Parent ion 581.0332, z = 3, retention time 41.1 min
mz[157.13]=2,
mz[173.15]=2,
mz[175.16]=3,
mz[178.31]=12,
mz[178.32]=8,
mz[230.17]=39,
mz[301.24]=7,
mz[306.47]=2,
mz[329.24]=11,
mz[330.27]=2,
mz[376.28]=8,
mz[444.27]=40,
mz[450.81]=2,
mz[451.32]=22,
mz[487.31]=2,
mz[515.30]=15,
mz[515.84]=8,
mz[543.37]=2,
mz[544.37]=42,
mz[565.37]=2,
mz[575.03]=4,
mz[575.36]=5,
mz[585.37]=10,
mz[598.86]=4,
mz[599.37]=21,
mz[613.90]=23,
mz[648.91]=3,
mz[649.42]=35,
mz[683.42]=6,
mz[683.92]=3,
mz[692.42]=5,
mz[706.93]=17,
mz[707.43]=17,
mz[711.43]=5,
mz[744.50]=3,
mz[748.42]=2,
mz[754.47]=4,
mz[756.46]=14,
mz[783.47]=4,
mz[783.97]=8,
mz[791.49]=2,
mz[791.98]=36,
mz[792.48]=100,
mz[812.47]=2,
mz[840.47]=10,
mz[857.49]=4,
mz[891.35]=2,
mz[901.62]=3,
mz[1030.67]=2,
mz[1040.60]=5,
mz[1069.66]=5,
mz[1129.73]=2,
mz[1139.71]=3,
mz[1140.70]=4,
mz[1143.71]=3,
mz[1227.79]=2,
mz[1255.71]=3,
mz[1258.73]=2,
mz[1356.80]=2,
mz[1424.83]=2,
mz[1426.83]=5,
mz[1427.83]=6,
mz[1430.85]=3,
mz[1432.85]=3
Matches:
- [+229.1629]-VDAPVEK[+229.1629]PAK[+229.1629] - 60%
- [+229.1629]-VDAPVEK[+229.1629]APK[+229.1629] - 40%
Peak annotations for the first candidate: 230.17 intact tag; 301.24 a1; 329.24 b1; 376.28 y1; 444.27 b2; 451.32 y4++; 487.31 a3; 515.30 b3; 515.84 y5++; 544.37 y3; 565.37 y6++; 575.03 precursor-H2O+++; 575.36 precursor-H2O+++ M+1; 599.37 b7++; 613.90 y7++; 649.42 y8++; 706.93 y9++; 707.43 y9++ M+1; 711.43 b5; 812.47 a6; 840.47 b6; 901.62 y4; 1030.67 y5; 1129.73 y6

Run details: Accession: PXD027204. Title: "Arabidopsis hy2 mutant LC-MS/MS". This sample is of Arabidopsis thaliana origin. The peptides come from proteins digested with trypsin. The measurements used Orbitrap Fusion Lumos as the mass spectrometer and HCD for fragmentation.